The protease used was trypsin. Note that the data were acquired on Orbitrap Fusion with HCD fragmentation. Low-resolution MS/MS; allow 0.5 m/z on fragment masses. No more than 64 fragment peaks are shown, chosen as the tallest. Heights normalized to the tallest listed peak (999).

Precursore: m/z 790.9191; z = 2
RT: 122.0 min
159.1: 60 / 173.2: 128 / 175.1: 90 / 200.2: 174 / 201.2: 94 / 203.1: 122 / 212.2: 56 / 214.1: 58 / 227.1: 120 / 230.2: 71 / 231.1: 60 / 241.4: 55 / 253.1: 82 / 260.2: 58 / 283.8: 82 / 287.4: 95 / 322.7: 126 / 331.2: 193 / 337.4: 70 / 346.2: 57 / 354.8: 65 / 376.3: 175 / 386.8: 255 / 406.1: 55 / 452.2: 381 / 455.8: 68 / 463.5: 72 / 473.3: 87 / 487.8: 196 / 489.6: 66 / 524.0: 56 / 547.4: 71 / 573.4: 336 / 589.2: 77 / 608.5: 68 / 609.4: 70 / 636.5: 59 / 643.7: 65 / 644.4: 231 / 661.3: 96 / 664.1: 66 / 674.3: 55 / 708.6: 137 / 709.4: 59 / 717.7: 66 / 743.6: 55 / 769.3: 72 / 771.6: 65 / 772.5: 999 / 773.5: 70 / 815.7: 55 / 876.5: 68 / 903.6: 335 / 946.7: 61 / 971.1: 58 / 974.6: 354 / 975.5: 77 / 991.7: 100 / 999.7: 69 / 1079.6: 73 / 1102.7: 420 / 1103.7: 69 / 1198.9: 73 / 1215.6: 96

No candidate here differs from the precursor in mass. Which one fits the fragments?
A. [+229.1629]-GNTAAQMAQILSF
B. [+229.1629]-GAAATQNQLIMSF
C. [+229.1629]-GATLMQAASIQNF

Option A. A count of matched b and y ions gives 10 for A, 3 for B and 2 for C.

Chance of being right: 0.99
Fragment annotation: [(253.1, "y2"), (287.4, "b1"), (573.4, "b4"), (644.4, "b5"), (772.5, "b6"), (773.5, "b6 isotope"), (903.6, "b7"), (946.7, "a8"), (974.6, "b8"), (975.5, "b8 isotope"), (991.7, "y9-NH3"), (1079.6, "y10"), (1102.7, "b9"), (1103.7, "b9 isotope"), (1215.6, "b10")]